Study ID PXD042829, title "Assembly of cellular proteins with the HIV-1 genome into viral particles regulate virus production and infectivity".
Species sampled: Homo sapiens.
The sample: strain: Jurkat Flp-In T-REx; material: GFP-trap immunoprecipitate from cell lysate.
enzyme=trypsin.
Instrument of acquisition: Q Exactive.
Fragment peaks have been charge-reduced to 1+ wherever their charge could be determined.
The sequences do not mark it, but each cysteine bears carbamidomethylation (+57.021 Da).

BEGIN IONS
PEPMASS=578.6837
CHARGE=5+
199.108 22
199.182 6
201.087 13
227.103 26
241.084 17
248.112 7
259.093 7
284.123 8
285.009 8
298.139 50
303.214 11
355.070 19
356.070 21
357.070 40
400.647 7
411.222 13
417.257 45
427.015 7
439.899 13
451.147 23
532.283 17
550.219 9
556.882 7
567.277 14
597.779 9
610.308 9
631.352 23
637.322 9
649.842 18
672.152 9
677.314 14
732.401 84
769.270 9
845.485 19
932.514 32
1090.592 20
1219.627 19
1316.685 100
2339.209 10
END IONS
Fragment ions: 303.214 y2, 417.257 y3, 532.283 y4, 631.352 y5, 732.401 y6, 845.485 y7, 932.514 y8, 1090.592 y10, 1219.627 y11, 1316.685 y12, 677.314 b6, 649.842 y12-H2O^2, 199.182 a2, 199.108 int. EP-CO, 201.087 int. AE, 227.103 int. EP, 241.084 int. EE-H2O, 259.093 int. EE, 284.123 int. PEG, 298.139 int. EPA, 411.222 int. PAEL, 451.147 int. DDYG, 637.322 int. PAELPE
Peptide call: LIDDYGVEEEPAELPEGTSLTVDNKR
Confidence: 0.90
Runners-up: -
Formula: C124H197N31O48 | Theoretical neutral mass: 2888.3927 Da | Error: -3.7 ppm | Matched intensity: 75% | Bonds covered: 11 of 25 | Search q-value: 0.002 | Neutral mass: 2888.382 Da | Order not fixed by the main ion series: L1-G6, V7-L14, G17-T18, K25-R26